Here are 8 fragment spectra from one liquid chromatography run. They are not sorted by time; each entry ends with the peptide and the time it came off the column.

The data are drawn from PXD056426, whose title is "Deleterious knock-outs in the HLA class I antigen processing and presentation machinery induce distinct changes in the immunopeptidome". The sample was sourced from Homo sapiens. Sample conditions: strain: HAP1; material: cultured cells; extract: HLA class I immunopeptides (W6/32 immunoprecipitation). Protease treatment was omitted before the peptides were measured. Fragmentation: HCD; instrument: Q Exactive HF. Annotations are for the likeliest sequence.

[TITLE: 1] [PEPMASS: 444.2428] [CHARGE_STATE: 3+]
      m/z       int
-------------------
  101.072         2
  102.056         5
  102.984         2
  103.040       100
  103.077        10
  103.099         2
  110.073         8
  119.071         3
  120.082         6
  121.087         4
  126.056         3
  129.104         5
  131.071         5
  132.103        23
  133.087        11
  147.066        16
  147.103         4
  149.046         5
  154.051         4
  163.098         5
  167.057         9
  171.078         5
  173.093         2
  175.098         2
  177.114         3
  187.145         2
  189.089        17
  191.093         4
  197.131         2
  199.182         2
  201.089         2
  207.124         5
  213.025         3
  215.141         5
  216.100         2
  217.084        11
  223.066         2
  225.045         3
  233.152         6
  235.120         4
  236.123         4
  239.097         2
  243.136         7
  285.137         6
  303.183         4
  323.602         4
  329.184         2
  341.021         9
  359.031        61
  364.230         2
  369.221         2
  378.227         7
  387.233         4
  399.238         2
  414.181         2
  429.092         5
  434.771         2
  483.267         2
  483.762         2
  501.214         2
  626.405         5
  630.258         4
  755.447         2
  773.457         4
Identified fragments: 132.103 is y1; 189.089 is a2; 217.084 is b2; 110.073 is Imm-H; 120.082 is Imm-F; 233.152 is y2; 215.141 is y2-H2O; 102.056 is Imm-E; 630.258 is b5; 501.214 is b4; 329.184 is y3-H2O; 483.762 is b8-H2O++
Sequences that fit:
1. SEFHEKLLNTL [near certain]
Retention time: 69.2 min

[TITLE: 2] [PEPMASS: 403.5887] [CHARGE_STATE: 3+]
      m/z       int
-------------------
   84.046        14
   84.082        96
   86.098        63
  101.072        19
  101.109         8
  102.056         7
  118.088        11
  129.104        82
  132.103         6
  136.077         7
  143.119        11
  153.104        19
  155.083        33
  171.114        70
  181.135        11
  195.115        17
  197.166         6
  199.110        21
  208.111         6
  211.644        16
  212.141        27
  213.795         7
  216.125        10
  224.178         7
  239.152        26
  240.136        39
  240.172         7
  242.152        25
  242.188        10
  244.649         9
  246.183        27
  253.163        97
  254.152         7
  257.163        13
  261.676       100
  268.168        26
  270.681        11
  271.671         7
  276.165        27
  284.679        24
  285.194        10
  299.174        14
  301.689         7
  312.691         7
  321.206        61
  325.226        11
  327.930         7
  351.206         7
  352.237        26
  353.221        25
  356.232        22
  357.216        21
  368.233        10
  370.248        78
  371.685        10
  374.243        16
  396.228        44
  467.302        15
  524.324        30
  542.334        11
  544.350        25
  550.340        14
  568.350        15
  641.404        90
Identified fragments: 84.082 is Imm-K-NH3; 641.404 is y6; 370.248 is b3; 86.098 is Imm-L/I; 321.206 is y6++; 396.228 is internal PGIQ; 524.324 is internal PGIQK; 276.165 is b5-NH3++; 246.183 is y2; 352.237 is b3-H2O; 268.168 is internal PGI; 353.221 is b3-NH3; 544.350 is y5; 284.679 is b5++; 356.232 is y3-H2O; 357.216 is y3-NH3; 101.072 is Imm-Q; 374.243 is y3; 568.350 is b5; 467.302 is b4; 84.046 is Imm-Q-NH3; 299.174 is internal GIQ; 550.340 is b5-H2O; 118.088 is y1; 242.188 is b2; 101.109 is a1; 224.178 is b2-H2O; 312.691 is y6-NH3++
Sequences that fit:
1. KLQPTPGIQKV [near certain]
Retention time: 45.9 min

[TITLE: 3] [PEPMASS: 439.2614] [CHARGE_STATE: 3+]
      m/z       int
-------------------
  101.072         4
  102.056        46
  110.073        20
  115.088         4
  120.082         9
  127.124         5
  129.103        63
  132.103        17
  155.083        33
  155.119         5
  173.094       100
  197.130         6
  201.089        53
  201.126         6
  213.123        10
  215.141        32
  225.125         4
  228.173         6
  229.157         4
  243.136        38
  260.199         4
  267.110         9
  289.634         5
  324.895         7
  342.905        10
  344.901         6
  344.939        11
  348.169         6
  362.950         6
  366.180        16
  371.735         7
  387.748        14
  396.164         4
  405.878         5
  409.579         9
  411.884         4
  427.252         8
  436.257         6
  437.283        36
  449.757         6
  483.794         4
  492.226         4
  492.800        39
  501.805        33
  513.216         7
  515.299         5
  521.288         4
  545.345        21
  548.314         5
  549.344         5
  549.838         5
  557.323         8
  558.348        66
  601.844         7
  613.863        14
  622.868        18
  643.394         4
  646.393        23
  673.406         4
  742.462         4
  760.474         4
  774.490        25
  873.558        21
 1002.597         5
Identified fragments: 173.094 is a2; 558.348 is y9++; 201.089 is b2; 102.056 is Imm-E; 492.800 is y8-H2O++; 243.136 is internal EL; 437.283 is y7++; 501.805 is y8++; 215.141 is internal EL-CO; 774.490 is y6; 646.393 is y5; 873.558 is y7; 545.345 is y4; 622.868 is y10++; 132.103 is y1; 387.748 is y6++; 613.863 is y10-H2O++; 228.173 is internal VK; 1002.597 is y8; 549.344 is y9-H2O++; 515.299 is internal KTRE; 549.838 is y9-NH3++; 260.199 is y2; 225.125 is internal EL-H2O
Sequences that fit:
1. AELEVKTREKL [near certain]
Retention time: 40.0 min

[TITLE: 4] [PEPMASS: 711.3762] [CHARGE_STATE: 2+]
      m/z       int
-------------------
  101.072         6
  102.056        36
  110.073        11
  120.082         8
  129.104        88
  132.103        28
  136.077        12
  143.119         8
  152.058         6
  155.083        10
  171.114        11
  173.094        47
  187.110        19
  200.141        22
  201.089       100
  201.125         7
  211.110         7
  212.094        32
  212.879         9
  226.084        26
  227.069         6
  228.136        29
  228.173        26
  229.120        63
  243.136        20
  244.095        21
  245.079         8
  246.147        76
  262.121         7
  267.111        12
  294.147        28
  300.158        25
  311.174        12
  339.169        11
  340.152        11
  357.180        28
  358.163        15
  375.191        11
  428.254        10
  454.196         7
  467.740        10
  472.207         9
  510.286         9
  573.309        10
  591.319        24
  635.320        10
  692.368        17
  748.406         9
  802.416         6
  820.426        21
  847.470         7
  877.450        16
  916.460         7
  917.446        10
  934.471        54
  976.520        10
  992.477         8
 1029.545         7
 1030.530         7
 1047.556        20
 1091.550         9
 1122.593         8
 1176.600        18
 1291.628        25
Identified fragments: 201.089 is b2; 246.147 is y2; 229.120 is y2-NH3; 934.471 is b9; 173.094 is a2; 102.056 is Imm-E; 228.136 is y2-H2O; 132.103 is y1; 357.180 is y3-H2O; 226.084 is internal EN-H2O; 228.173 is internal VK; 300.158 is b3; 591.319 is b5; 244.095 is internal EN; 820.426 is b7; 1047.556 is b10; 243.136 is internal LE; 1176.600 is b11; 692.368 is b6; 877.450 is b8; 358.163 is y3-NH3; 136.077 is Imm-Y; 171.114 is internal GL; 375.191 is y3; 573.309 is b5-H2O; 467.740 is b9++; 917.446 is b9-NH3; 428.254 is b4; 1122.593 is y10; 143.119 is internal GL-CO; 1030.530 is b10-NH3; 1029.545 is b10-H2O; 916.460 is b9-H2O; 101.072 is Imm-Q; 802.416 is b7-H2O
Sequences that fit:
1. AEVKYTQGGLENL [near certain]
Retention time: 65.8 min

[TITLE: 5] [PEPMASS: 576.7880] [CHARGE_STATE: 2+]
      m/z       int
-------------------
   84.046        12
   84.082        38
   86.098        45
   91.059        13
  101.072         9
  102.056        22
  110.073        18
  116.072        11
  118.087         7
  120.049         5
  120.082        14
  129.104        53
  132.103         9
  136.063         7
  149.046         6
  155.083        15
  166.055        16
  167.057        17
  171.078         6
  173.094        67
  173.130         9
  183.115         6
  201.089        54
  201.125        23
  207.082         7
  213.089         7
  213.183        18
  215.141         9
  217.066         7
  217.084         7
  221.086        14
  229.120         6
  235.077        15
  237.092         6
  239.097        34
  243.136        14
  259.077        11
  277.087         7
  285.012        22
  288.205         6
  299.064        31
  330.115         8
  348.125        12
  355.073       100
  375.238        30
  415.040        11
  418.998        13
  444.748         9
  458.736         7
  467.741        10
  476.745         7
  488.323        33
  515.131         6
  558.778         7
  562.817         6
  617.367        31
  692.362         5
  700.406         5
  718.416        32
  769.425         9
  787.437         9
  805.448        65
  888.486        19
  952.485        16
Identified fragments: 173.094 is a2; 805.448 is y7; 201.089 is b2; 86.098 is Imm-L/I; 488.323 is y4; 718.416 is y6; 617.367 is y5; 375.238 is y3; 102.056 is Imm-E; 888.486 is y8-CH4SO; 952.485 is y8; 348.125 is b3; 84.046 is Imm-E-H2O; 467.741 is y8-H2O++; 787.437 is y7-H2O; 132.103 is y1; 444.748 is y8-CH4SO++; 330.115 is b3-H2O; 476.745 is y8++; 288.205 is y2; 700.406 is y6-H2O
Sequences that fit:
1. AEM[Oxidation]STEISRL [near certain]
Retention time: 50.1 min

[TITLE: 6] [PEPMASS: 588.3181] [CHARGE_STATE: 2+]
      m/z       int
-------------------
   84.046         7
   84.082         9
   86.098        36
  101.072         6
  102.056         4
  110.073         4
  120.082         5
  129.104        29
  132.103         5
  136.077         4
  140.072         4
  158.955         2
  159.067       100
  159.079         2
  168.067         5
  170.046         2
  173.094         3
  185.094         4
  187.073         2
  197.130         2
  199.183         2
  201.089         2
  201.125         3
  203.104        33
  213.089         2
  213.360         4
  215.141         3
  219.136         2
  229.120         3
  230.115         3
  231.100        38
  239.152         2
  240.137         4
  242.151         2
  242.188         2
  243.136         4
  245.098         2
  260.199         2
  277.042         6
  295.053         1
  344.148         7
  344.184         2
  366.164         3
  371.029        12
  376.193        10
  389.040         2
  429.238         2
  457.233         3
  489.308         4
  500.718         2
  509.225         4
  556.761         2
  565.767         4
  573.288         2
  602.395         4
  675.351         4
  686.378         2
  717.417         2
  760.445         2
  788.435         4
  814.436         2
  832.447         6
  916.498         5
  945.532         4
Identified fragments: 231.100 is b2; 86.098 is Imm-L/I; 203.104 is a2; 84.082 is Imm-K-NH3; 84.046 is Imm-E-H2O; 344.148 is internal IDD; 101.072 is Imm-Q; 832.447 is y7; 132.103 is y1; 489.308 is y4; 102.056 is Imm-E; 945.532 is y8; 243.136 is y2-NH3; 602.395 is y5; 457.233 is internal IDDL; 717.417 is y6; 242.151 is y2-H2O; 814.436 is y7-H2O; 213.089 is b2-H2O; 344.184 is b3
Sequences that fit:
1. TEIDDLKTQL [near certain]
Retention time: 71.3 min

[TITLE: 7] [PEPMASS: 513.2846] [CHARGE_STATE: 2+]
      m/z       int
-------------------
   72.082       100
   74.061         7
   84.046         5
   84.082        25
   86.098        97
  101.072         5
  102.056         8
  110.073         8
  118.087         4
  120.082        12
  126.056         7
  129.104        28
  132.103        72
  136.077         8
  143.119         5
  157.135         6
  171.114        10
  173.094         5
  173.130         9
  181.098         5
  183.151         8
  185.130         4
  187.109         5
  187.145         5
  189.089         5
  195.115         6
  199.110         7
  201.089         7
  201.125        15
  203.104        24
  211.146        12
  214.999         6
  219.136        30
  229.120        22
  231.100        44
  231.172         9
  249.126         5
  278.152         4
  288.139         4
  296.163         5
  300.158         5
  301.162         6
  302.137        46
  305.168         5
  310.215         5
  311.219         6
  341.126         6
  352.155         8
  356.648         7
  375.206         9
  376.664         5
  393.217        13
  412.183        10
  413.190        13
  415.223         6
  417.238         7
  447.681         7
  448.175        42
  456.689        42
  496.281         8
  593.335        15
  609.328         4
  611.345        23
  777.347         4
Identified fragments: 86.098 is Imm-L/I; 132.103 is y1; 302.137 is b3; 231.100 is b2; 219.136 is y2; 203.104 is a2; 611.345 is y6; 201.125 is y2-H2O; 593.335 is y6-H2O; 393.217 is internal PPPT; 211.146 is internal LP; 171.114 is internal PT-CO; 102.056 is Imm-E; 496.281 is y5-H2O; 183.151 is internal LP-CO; 417.238 is y4; 201.089 is internal EA; 74.061 is a1; 199.110 is internal PT; 195.115 is internal PP; 157.135 is internal AL-CO; 415.223 is b4; 84.046 is Imm-E-H2O; 181.098 is internal PT-H2O; 189.089 is internal TS; 296.163 is internal PPT; 173.094 is internal EA-CO; 185.130 is internal AL; 278.152 is internal PPT-H2O; 609.328 is b6
Sequences that fit:
1. TEALPPPTSL [near certain]
Retention time: 81.0 min

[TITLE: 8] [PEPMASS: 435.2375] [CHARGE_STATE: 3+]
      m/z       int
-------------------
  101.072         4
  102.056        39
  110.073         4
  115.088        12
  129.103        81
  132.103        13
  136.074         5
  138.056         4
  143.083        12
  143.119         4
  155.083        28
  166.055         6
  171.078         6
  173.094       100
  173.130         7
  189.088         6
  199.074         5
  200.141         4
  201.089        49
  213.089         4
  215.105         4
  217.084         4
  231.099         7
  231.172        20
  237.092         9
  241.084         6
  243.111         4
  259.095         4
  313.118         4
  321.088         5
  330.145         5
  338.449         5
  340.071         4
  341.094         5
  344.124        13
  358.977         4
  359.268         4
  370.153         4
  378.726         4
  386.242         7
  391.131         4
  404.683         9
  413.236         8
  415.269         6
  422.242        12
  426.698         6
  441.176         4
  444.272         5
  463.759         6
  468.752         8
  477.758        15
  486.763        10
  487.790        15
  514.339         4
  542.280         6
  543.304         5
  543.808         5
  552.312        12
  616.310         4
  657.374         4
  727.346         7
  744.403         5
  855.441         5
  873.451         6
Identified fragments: 173.094 is a2; 201.089 is b2; 102.056 is Imm-E; 231.172 is y2; 487.790 is y10++; 132.103 is y1; 552.312 is y11++; 386.242 is internal SAKV; 415.269 is internal KSAK; 444.272 is y9++; 543.808 is y11-H2O++ isotope; 543.304 is y11-H2O++; 330.145 is internal SGGQ; 359.268 is y3; 243.111 is internal GGQ; 101.072 is Imm-Q
Sequences that fit:
1. AEESGGQKSAKVL [near certain]
Retention time: 26.5 min